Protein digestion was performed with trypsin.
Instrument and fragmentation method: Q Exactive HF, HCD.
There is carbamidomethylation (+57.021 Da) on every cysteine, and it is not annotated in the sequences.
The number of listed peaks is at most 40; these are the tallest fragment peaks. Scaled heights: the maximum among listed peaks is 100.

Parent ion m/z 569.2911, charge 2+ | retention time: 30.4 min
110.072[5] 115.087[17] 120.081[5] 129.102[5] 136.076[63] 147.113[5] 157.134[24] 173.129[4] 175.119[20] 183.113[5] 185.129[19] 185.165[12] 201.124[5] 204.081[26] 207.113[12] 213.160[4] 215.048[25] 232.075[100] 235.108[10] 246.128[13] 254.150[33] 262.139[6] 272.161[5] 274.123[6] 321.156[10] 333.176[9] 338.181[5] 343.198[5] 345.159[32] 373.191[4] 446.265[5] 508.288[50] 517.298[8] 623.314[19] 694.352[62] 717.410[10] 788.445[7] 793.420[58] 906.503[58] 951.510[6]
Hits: {"ACLVADGIYR": "99%"}
Error: +2.5 ppm | Matched intensity: 70% | Cleavages seen: 7 of 9
Peak labels: 175.119 y1, 338.181 y2, 508.288 y4, 623.314 y5, 694.352 y6, 793.420 y7, 906.503 y8, 232.075 b2, 345.159 b3, 321.156 y2-NH3, 204.081 a2, 185.165 int LV-CO, 213.160 int LV, 246.128 int CL-CO, 274.123 int CL, 373.191 int CLV, 136.076 Y immonium
Probably mixed in: LAYATVAIADK (2+), giving 147.113 y1, 185.129 b2, 262.139 y2, 333.176 y3, 446.265 y4, 517.298 y5, 717.410 y7, 951.510 y9